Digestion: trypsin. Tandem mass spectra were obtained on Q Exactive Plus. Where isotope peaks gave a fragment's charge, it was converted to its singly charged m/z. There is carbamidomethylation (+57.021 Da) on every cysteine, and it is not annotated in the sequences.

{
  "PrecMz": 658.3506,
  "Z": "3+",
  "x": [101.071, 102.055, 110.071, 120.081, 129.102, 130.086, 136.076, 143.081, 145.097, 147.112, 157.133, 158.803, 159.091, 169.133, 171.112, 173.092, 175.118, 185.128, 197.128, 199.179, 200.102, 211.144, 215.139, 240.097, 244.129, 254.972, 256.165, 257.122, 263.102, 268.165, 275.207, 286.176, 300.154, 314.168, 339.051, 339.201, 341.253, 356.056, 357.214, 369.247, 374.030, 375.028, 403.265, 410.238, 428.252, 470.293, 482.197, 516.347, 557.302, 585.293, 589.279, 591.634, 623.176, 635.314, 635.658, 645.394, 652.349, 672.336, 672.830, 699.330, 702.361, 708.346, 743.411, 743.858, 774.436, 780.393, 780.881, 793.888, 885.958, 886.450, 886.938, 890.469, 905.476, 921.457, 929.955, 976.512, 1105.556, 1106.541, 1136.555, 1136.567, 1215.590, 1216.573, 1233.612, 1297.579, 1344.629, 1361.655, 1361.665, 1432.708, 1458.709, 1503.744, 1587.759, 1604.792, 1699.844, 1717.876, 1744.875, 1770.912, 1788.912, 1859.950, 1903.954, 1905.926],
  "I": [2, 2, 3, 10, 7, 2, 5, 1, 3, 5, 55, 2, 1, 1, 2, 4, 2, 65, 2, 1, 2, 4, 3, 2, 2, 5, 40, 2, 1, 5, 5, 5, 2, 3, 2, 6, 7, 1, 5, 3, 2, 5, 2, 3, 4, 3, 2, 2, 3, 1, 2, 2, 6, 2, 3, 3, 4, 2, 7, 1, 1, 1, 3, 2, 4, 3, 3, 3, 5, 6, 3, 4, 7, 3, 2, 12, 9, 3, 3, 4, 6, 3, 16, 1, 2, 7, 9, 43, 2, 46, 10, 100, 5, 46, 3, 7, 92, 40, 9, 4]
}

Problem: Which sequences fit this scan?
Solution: LAALTAAQQEAMEELQKK, probability 99%

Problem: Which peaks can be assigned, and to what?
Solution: y14 (1604.792); y16 (1788.912); b2 (185.128); a2 (157.133); y15 (1717.876); y13 (1503.744); y12 (1432.708); y17 (1859.950); b3 (256.165); y10 (1233.612); y8 (976.512); y14-NH3 (1587.759); y9 (1105.556); y11 (1361.665); y16-H2O (1770.912); y1-H2O (129.102); y11-NH3^2 (672.830); a4 (341.253); y7 (905.476); y16-NH3^2 (886.450); y1 (147.112); ALT internal (286.176); ALT-H2O internal (268.165); AALT internal (357.214); y2 (275.207); y16-H2O^2 (885.958); y6 (774.436); TA internal (173.092); precursor-H2O^3 (652.349); y5 (645.394); y14-H2O^2 (793.888); LT internal (215.139); b4 (369.247); TA-CO internal (145.097); b5 (470.293); y4 (516.347); y3 (403.265); y1-NH3 (130.086); y11-H2O^2 (672.336); LT-H2O internal (197.128); imm(Q) (101.071); TAA internal (244.129); QQ internal (257.122); y13-NH3^2 (743.858); imm(E) (102.055); AQ internal (200.102); y12-NH3^2 (708.346); AA internal (143.081)

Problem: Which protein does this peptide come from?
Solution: S phase cyclin A-associated protein in the endoplasmic reticulum (SCAPER, Q9BY12), residues 728 to 745.

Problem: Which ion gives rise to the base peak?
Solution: Peak at m/z 1604.792, assigned y14: the last 14 residues (TAAQQEAMEELQKK), charge 1+.

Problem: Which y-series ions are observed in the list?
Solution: y1, y2, y3, y4, y5, y6, y7, y8, y9, y10, y11, y12, y13, y14, y15, y16 and y17.

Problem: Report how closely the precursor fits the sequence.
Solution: Calculated m/z 658.3506 implies an error of 0.0 ppm.